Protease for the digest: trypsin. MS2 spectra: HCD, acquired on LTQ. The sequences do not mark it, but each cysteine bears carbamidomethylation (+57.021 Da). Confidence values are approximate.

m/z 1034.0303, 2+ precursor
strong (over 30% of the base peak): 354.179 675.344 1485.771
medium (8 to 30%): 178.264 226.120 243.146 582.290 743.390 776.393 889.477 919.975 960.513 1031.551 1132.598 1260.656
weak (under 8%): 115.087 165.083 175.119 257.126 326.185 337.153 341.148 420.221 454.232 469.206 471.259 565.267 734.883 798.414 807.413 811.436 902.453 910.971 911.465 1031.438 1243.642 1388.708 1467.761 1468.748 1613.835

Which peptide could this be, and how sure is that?
LDPQQPQQTAALTPSASSAR 99%

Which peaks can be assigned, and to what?
- y1, 175.12
- PQ internal, 226.12
- QQ internal, 257.13
- DPQ internal, 341.15
- PQQ internal, 354.18
- y4, 420.22
- b4, 454.23
- DPQQ internal, 469.21
- b5-17, 565.27
- b5, 582.29
- y7, 675.34
- y15-17^2+, 734.88
- y15^2+, 743.39
- y8, 776.39
- y16-18^2+, 798.41
- y9, 889.48
- y18-18^2+, 910.97
- y18-17^2+, 911.47
- y18^2+, 919.98
- y10, 960.51
- y11, 1031.55
- y12, 1132.60
- y13-17, 1243.64
- y13, 1260.66
- y14, 1388.71
- y15-18, 1467.76
- y15-17, 1468.75
- y15, 1485.77
- y16, 1613.84